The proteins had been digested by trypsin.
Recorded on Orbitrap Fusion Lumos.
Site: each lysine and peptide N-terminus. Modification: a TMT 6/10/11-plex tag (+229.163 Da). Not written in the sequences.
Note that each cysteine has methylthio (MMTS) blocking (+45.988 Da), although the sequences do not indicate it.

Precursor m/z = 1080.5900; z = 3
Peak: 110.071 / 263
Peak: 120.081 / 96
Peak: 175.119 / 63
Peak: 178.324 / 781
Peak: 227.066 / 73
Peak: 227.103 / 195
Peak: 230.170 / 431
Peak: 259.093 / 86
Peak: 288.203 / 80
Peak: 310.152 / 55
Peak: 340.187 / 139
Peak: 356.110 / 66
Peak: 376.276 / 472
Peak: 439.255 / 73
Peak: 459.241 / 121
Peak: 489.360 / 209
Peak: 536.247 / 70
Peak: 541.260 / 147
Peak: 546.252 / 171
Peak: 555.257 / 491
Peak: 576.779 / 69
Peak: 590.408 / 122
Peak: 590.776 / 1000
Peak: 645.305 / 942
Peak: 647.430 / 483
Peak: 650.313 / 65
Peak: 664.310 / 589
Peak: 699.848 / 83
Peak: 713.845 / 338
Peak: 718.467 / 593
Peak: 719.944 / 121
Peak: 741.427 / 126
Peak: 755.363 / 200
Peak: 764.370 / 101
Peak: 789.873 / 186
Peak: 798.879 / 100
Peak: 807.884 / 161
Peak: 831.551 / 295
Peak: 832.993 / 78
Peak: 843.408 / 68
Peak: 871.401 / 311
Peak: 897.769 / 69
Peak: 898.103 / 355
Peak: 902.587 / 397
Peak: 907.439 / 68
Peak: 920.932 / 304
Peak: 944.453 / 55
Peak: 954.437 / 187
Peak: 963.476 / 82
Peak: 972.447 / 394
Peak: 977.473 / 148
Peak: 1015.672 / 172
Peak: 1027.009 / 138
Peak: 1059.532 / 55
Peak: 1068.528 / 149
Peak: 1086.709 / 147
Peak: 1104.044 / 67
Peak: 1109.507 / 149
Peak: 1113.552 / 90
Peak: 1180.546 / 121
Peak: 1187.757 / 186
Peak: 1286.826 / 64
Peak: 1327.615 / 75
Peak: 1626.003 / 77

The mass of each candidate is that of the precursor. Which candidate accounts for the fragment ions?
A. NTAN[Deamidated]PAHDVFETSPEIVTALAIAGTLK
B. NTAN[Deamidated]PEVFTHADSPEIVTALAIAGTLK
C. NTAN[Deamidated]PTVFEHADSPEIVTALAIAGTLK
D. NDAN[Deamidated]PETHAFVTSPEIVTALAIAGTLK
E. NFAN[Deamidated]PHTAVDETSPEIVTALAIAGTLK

Candidate D, NDAN[Deamidated]PETHAFVTSPEIVTALAIAGTLK.

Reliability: 0.95
Peak labels:
immonium H: 110.071
immonium F: 120.081
internal PE: 227.103
intact tag: 230.170
internal THA: 310.152
internal PEI: 340.187
y_1: 376.276
internal PEIV: 439.255
b_2: 459.241
y_2: 489.360
internal PETHA: 536.247
b_8-H2O(2+): 546.252
b_8(2+): 555.257
y_3: 590.408
b_9(2+): 590.776
b_4: 645.305
y_4: 647.430
b_10(2+): 664.310
b_11(2+): 713.845
y_5: 718.467
b_12-H2O(2+): 755.363
b_12(2+): 764.370
b_13-H2O(2+): 798.879
b_13(2+): 807.884
y_6: 831.551
a_6: 843.408
b_6: 871.401
y_7: 902.587
b_15(2+): 920.932
a_7: 944.453
b_7-H2O: 954.437
b_7: 972.447
b_16(2+): 977.473
y_8: 1015.672
b_17(2+): 1027.009
b_18-H2O(2+): 1068.528
y_9: 1086.709
b_19-H2O(2+): 1104.044
b_8: 1109.507
b_9: 1180.546
y_10: 1187.757
y_11: 1286.826
b_10: 1327.615
y_14: 1626.003